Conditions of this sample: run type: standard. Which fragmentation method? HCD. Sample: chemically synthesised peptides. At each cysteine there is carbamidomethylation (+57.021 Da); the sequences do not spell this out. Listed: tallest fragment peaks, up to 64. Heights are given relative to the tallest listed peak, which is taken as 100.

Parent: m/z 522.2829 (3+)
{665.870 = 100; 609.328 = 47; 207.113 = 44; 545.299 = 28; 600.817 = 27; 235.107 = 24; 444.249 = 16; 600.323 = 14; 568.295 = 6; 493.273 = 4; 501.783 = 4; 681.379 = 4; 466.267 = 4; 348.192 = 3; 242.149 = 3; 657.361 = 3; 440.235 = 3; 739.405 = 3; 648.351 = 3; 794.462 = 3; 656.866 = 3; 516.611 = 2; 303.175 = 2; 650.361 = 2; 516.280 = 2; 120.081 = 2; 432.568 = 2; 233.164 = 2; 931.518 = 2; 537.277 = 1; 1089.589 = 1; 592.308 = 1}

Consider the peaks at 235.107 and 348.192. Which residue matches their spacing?
The difference is 113.085, which corresponds to leucine or isoleucine (L/I), residue mass 113.084.

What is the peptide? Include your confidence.
SFIQSAHLIQHQR
Certainty: 0.99

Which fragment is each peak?
120.081 is Imm-F | 207.113 is a2 | 235.107 is b2 | 242.149 is internal IQ | 303.175 is y2 | 348.192 is b3 | 440.235 is y3 | 444.249 is y11+++ | 466.267 is y7++ | 493.273 is y8-NH3++ | 501.783 is y8++ | 516.280 is precursor-H2O+++ | 516.611 is precursor-NH3+++ | 545.299 is y9++ | 568.295 is y4 | 600.323 is y10-H2O++ | 600.817 is y10-NH3++ | 609.328 is y10++ | 656.866 is y11-H2O++ | 657.361 is y11-NH3++ | 665.870 is y11++ | 681.379 is y5 | 739.405 is y12++ | 794.462 is y6 | 931.518 is y7 | 1089.589 is y9